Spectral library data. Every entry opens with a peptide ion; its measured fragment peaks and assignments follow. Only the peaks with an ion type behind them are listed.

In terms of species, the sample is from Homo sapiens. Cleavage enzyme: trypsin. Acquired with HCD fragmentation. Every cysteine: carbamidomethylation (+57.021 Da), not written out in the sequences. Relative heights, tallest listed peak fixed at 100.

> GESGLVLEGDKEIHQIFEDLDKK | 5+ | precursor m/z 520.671
m/z 102.056 intensidad 62.5 Imm-E
m/z 110.072 intensidad 20.5 Imm-H
m/z 120.081 intensidad 48.7 Imm-F
m/z 129.103 intensidad 70.6 y1-H2O
m/z 130.087 intensidad 20.1 y1-NH3
m/z 147.113 intensidad 39.4 y1
m/z 159.077 intensidad 100.0 a2
m/z 187.072 intensidad 59.8 b2
m/z 252.163 intensidad 9.8 y4++
m/z 258.145 intensidad 49.0 internal SGL
m/z 275.208 intensidad 43.4 y2
m/z 390.236 intensidad 14.1 y3
m/z 559.795 intensidad 10.2 y9-NH3++
m/z 618.347 intensidad 11.3 y5
m/z 648.664 intensidad 10.1 y16+++
m/z 686.358 intensidad 25.5 y17+++
m/z 719.378 intensidad 20.5 y18+++
m/z 719.714 intensidad 32.7 y18+++ iso1
m/z 747.388 intensidad 11.6 y6
m/z 894.458 intensidad 32.0 y7
m/z 907.969 intensidad 17.0 y15++
m/z 972.491 intensidad 19.2 y16++
m/z 972.992 intensidad 29.0 y16++ iso1
m/z 1007.542 intensidad 14.3 y8
m/z 1029.033 intensidad 13.0 y17++
Estimated probability: 99%